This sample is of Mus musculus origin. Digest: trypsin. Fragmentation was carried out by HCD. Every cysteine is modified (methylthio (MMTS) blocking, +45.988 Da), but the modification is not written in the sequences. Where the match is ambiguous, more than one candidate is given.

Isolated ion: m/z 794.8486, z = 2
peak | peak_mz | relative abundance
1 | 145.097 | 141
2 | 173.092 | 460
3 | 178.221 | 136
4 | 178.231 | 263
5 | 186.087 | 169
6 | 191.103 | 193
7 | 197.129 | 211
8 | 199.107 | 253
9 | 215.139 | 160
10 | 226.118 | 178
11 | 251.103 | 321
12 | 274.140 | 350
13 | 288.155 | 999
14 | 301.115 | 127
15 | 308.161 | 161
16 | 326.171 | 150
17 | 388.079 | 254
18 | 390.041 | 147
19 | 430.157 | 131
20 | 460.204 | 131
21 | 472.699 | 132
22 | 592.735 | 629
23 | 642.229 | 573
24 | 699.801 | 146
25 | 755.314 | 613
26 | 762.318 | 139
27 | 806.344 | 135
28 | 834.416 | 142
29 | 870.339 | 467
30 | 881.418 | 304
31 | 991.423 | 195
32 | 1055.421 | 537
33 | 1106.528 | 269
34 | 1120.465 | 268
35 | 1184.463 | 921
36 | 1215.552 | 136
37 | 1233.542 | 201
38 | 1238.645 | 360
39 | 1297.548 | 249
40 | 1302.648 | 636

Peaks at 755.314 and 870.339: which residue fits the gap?
A gap of 115.025 fits aspartate (D), residue mass 115.027.

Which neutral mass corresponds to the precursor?
1587.683 Da, obtained as 2 × (m/z − 1.00728).

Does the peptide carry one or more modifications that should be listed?
Yes. On the peptide: oxidation on M2.

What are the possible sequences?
{"HM(ox)DGGQIDGQEITAT": "99%"}

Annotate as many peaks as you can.
y2 = 191.103; b6 = 642.229; b7 = 755.314; b8 = 870.339; b10 = 1055.421; b11 = 1184.463; b11(2+) = 592.735; b12 = 1297.548; b13(2+) = 699.801; y2-H2O = 173.092; y3-H2O = 274.140; b8-CH4SO = 806.344; b10-CH4SO = 991.423; b11-CH4SO = 1120.465; b12-CH4SO = 1233.542; internal GQ = 186.087; internal IT-H2O = 197.129; internal IT = 215.139; internal DGQ = 301.115; internal DGQE = 430.157

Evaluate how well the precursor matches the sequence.
The m/z should be 794.8490 in theory, so the error is -0.5 ppm.

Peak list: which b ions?
b6, b7, b8, b10, b11, b12 and b13.

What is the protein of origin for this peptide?
RNA-binding protein with serine-rich domain 1 (Rnps1, Q99M28), residues 222 to 236.